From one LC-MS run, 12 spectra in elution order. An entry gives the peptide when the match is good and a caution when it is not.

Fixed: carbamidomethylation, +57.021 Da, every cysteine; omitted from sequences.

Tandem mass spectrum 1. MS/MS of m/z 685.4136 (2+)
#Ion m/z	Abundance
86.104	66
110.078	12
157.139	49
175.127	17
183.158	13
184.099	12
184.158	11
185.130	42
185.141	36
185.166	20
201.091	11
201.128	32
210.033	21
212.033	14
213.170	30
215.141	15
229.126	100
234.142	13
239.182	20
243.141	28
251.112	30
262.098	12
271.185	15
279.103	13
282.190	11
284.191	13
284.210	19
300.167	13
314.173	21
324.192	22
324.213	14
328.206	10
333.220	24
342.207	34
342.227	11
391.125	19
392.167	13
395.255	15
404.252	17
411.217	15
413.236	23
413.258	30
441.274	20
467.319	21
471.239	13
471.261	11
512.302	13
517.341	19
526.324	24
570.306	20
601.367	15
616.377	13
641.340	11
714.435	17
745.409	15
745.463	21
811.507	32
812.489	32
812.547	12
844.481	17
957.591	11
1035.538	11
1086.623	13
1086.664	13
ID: ALVELVEVLAVSK [90%]
Elemental formula: C63H112N14O19 | Backbone bonds with an ion: 7 of 12
Assignments:
b_2 185.130
y_2 234.142
b_3 284.191
y_4 404.252
b_4 413.236
y_5 517.341
b_5 526.324
y_9 957.591
y_10 1086.623

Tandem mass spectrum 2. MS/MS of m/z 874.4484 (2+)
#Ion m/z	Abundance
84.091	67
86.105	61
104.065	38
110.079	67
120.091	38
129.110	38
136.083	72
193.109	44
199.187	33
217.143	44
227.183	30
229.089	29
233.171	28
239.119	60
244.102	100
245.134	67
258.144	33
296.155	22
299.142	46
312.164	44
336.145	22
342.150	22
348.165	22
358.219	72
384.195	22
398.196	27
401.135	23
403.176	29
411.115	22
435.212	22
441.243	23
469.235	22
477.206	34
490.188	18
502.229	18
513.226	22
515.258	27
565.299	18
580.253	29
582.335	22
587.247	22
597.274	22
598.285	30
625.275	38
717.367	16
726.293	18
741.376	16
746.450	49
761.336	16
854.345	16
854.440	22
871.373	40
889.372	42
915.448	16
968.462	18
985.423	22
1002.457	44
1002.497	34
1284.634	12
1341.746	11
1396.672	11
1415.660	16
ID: GADMIHTYLPFLLEK [60%]; alternatively something unlisted [40%]
Assignments:
y_2-H2O 258.144
b_6 625.275
y_6 746.450
b_8-H2O 871.373
b_8 889.372
b_9 1002.457

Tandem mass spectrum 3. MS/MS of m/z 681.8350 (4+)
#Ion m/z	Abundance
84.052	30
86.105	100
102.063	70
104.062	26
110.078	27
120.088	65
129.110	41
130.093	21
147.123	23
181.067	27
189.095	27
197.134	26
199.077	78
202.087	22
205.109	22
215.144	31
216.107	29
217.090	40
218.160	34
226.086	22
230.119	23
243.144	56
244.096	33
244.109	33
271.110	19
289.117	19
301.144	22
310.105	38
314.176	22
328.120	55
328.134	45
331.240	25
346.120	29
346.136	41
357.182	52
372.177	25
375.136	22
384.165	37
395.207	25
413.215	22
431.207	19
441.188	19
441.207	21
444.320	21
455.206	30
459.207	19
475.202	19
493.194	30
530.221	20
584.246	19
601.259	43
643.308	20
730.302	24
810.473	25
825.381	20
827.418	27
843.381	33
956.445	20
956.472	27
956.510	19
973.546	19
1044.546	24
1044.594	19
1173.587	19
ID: ESEIFGSNSMNELLEAYHTQILAK [90%]
Elemental formula: C119H186N30O41S | Backbone bonds with an ion: 7 of 23
Assignments:
b_3-H2O 328.120
y_3 331.240
b_3 346.120
y_4 444.320
b_4 459.207
y_7 810.473
y_8-NH3 956.510
y_8 973.546
y_9 1044.594

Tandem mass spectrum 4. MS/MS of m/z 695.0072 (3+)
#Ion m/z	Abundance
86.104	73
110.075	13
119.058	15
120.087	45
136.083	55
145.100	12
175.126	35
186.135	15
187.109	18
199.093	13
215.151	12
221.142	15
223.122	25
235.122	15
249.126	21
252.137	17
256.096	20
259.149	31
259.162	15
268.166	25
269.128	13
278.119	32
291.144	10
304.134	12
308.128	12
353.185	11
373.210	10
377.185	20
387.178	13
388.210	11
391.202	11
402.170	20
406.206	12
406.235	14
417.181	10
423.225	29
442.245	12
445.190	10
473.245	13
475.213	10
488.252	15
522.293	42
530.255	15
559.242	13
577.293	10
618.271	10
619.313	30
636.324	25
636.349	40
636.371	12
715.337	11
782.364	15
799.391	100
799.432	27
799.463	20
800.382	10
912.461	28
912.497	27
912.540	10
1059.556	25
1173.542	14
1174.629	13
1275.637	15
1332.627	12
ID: ATLSSYGAGTDFLYNVFTR [90%]
Elemental formula: C95H139N23O30 | Backbone bonds with an ion: 5 of 18
Assignments:
b_3-H2O 268.166
b_4 373.210
y_6-H2O++ 391.202
y_3-NH3 406.206
y_5-NH3 619.313
y_5 636.349
y_7 912.497
y_8 1059.556
y_10 1275.637

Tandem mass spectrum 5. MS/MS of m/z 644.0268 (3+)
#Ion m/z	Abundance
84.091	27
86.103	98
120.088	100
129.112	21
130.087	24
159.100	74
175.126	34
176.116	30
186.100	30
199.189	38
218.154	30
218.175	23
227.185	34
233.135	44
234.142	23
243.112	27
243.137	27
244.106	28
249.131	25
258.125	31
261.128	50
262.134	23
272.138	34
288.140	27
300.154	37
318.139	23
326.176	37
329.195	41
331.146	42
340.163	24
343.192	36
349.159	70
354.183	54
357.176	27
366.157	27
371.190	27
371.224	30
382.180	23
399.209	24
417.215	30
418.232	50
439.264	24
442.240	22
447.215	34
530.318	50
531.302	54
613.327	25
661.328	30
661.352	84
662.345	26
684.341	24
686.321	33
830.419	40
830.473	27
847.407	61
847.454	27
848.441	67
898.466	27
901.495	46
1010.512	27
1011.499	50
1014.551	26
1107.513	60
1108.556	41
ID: FTGVGGQGVLLAGEILAEAK [60%]; alternatively something unlisted [40%]
Assignments:
y_1-NH3 130.087
b_3-H2O 288.140
y_4 418.232
y_9-H2O++ 442.240
b_8-H2O 686.321
y_8 830.473
b_10-H2O 898.466
y_9 901.495

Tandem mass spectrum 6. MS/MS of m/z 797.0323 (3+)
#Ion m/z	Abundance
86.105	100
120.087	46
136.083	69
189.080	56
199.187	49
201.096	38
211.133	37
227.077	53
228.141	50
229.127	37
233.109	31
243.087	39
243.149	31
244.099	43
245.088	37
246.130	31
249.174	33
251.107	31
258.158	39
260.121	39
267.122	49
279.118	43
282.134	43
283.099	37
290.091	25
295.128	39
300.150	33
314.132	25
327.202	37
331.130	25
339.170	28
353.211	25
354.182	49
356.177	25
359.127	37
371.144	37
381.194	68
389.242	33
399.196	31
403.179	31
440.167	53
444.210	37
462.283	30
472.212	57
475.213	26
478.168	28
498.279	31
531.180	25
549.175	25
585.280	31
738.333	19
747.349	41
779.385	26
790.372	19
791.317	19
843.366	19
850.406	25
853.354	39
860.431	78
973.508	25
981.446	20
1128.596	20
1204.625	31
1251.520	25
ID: EMQCLESFDYLIINEDLEK [90%]
Elemental formula: C104H161N23O37S2 | Backbone bonds with an ion: 6 of 18
Assignments:
b_3-H2O 371.144
y_3 389.242
b_4 549.175
y_6 747.349
b_6 791.317
y_7 860.431
y_8 973.508

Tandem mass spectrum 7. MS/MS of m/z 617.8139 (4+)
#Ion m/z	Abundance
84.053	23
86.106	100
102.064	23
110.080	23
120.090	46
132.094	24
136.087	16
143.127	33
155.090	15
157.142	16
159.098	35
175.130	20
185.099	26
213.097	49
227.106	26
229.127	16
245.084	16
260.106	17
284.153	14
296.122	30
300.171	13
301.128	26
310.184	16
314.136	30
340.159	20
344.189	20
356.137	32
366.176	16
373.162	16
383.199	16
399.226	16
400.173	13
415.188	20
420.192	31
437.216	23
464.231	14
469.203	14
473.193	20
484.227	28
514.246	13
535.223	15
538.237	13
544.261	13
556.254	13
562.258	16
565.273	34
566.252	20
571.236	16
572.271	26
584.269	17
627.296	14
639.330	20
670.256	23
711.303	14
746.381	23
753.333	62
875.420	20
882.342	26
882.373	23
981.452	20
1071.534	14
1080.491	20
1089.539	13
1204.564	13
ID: WLMKANPNFKASVSVDNNSAM[+15.9949]K [40%]; alternatively WLM[+15.9949]KANPNFKASVSVDNNSAMK [10%]; alternatively IDEHLDHLFIPYIDNATERR picked at isotope +1 [5%]; alternatively something unlisted [45%]
Assignments (best match):
b_2 300.171
y_5 566.252
y_11++ 584.269
y_10 1080.491

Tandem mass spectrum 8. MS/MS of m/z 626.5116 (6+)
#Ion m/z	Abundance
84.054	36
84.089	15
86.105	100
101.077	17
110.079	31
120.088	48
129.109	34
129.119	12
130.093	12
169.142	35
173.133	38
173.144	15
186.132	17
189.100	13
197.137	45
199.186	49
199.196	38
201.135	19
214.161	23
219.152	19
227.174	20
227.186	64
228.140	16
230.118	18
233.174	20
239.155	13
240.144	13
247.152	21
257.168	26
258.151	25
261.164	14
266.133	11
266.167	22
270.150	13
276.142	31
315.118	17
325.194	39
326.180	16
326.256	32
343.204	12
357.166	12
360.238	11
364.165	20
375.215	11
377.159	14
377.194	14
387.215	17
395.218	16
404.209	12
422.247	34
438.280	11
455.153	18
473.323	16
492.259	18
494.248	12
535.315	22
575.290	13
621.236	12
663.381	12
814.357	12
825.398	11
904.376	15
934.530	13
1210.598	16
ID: LIVFLNENNVPVQLTSISAPEHKFEGLTQIFQK [60%]; alternatively something unlisted [40%]
Assignments:
b_2 227.174
y_3 422.247
y_4 535.315
y_5 663.381
y_8 934.530

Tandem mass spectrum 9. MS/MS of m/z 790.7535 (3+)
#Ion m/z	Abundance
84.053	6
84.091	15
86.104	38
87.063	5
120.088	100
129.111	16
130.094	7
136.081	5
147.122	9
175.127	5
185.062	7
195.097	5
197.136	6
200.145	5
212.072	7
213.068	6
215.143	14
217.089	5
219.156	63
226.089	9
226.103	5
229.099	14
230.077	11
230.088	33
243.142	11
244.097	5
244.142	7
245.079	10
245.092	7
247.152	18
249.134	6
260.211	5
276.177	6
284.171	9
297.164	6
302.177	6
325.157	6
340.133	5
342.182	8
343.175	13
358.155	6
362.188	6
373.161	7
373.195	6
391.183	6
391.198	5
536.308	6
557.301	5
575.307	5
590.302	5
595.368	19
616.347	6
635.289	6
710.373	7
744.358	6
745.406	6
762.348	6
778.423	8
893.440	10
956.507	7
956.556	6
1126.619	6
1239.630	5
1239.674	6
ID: FVLENNLSTIAFKDELEFLK [60%]; alternatively something unlisted [40%]
Assignments:
y_4 536.308
y_6 778.423
y_10 1239.674

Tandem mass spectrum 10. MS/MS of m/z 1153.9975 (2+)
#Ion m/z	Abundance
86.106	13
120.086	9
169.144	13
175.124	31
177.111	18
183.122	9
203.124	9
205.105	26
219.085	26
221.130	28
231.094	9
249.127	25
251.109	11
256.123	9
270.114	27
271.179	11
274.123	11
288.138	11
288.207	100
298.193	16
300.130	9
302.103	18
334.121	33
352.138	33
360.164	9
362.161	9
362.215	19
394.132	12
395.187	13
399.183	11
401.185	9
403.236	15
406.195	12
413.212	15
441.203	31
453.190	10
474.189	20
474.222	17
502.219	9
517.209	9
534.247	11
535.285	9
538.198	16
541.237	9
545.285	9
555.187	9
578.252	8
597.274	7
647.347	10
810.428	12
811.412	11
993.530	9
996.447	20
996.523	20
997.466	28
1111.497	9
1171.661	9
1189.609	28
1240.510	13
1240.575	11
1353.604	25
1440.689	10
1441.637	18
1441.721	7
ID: GFM[+15.9949]ADVTESLEDGEYLMDIR [90%]
Elemental formula: C98H151N23O37S2 | Backbone bonds with an ion: 8 of 19
Assignments:
y_1 175.124
y_2-NH3 271.179
b_3-CH4SO 288.138
y_2 288.207
internal-EDG 302.103
b_3 352.138
internal-LMD 360.164
y_3 403.236
b_5 538.198
y_6 810.428
y_10 1240.575
y_12 1440.689

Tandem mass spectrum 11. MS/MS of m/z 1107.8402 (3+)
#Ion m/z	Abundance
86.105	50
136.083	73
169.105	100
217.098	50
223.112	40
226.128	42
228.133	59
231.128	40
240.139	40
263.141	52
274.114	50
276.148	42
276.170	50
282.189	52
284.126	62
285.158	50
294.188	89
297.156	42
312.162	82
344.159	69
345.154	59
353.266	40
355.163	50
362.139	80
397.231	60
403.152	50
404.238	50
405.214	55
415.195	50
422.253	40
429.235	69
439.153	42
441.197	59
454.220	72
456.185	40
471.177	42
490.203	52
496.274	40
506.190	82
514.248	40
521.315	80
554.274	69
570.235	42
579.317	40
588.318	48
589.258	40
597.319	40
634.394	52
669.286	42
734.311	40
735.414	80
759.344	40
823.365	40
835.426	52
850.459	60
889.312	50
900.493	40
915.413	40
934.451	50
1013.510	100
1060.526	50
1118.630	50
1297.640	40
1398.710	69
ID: GADGSSMDPALVTDGESYVATGNIYDTLVQFK [60%]; alternatively something unlisted [40%]
Assignments:
y_2-H2O 276.170
y_3-NH3 405.214
y_4 521.315
y_5 634.394
y_7 850.459
y_19++ 1060.526
y_12 1398.710

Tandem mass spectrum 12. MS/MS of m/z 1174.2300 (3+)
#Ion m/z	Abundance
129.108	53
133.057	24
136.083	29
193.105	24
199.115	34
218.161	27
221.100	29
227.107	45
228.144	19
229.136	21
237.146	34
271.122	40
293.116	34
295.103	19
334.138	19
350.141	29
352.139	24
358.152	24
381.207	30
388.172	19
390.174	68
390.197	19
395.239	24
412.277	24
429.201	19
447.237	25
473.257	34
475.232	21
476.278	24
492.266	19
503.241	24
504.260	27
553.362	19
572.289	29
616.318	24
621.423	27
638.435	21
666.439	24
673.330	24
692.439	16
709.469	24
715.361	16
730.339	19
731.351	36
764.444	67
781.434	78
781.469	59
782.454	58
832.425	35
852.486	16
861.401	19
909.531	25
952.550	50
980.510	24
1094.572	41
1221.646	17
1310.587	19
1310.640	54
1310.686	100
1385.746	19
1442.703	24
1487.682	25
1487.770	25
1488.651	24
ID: RPSVLLDAGANTDCKPEYLIDFALMGYEYAK [90%]
Elemental formula: C158H242N38O49S2 | Backbone bonds with an ion: 8 of 30
Assignments:
b_5 553.362
b_6 666.439
y_5 673.330
y_6 730.339
b_7-NH3 764.444
b_7 781.469
y_7 861.401
b_9 909.531
b_13 1310.686

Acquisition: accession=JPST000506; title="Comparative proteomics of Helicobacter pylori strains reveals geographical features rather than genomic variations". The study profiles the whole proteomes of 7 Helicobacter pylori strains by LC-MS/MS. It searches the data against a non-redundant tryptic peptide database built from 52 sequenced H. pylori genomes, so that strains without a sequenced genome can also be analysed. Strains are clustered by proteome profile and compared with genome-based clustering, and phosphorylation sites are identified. Conditions of this sample: organism: Helicobacter pylori. Enzyme used for proteolysis: trypsin.